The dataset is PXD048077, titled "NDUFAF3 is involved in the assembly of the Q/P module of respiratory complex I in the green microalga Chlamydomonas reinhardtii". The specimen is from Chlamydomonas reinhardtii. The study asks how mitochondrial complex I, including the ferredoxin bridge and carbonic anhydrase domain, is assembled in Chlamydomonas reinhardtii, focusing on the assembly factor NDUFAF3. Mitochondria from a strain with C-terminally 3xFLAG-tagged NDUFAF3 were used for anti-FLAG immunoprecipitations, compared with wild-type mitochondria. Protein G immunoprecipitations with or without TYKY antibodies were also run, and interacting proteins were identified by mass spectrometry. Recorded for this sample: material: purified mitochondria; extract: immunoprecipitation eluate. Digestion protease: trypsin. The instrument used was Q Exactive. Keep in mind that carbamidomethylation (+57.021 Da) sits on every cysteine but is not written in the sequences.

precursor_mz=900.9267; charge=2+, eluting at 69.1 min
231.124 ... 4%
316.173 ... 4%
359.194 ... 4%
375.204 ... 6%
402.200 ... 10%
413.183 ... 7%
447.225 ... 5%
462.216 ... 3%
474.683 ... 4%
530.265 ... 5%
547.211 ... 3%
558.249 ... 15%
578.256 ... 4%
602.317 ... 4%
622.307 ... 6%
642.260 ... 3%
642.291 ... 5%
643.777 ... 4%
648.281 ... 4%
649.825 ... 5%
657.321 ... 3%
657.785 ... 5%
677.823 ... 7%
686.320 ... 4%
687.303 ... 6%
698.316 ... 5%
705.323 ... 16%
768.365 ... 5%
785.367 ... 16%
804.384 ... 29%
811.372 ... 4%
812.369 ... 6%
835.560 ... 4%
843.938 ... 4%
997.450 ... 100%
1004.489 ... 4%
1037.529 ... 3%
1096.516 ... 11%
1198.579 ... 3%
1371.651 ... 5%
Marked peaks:
375.20 int(VQF)
558.25 b6
622.31 y4
686.32 y10^2+
687.30 b7-H2O
705.32 b7
785.37 y5
804.38 b8
997.45 y7
1096.52 y8
1371.65 y10
Candidate: SAGDVQFVPDYNWFR - 90%
Modifications: none | Precursor mass error: +6.7 ppm | Matched intensity: 62% | Backbone bonds with an ion: 6 of 14 | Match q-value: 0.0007 | Source protein: mitochondrial processing peptidase (CHLRE_12g523850v5, A8J5P7) | Residues: 473-487